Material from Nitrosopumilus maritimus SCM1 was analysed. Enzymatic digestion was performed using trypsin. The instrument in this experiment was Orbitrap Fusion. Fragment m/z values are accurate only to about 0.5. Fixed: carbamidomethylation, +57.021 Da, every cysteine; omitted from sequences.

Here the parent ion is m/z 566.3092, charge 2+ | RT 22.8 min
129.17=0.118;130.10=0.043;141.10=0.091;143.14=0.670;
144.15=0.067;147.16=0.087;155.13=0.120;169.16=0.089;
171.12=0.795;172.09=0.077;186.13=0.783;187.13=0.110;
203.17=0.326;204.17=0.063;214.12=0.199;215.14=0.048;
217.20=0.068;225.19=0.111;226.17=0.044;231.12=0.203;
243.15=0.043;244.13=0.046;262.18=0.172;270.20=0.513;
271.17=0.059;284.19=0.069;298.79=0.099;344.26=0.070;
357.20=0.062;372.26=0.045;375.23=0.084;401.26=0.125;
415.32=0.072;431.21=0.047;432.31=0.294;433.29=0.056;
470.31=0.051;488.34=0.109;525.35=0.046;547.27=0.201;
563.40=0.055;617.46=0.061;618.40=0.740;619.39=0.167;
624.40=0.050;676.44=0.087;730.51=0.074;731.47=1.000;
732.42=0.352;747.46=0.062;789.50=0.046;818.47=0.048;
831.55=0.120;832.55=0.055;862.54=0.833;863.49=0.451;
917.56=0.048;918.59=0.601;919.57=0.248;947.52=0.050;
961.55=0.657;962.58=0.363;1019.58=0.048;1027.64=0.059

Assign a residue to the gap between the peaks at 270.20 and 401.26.
A difference of 131.06 is observed; it matches methionine (M), residue mass 131.04.

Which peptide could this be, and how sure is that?
AVVMIADGIDK - very high

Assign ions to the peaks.
129.17: y1-H2O, 143.14: a2, 147.16: y1, 171.12: b2, 244.13: y2-H2O, 262.18: y2, 270.20: b3, 375.23: y3, 401.26: b4, 415.32: y4-NH3, 432.31: y4, 433.29: y4 M+1, 547.27: y5, 618.40: y6, 619.39: y6 M+1, 731.47: y7, 732.42: y7 M+1, 862.54: y8, 863.49: y8 M+1, 961.55: y9, 962.58: y9 M+1

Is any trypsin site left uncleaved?
None were missed.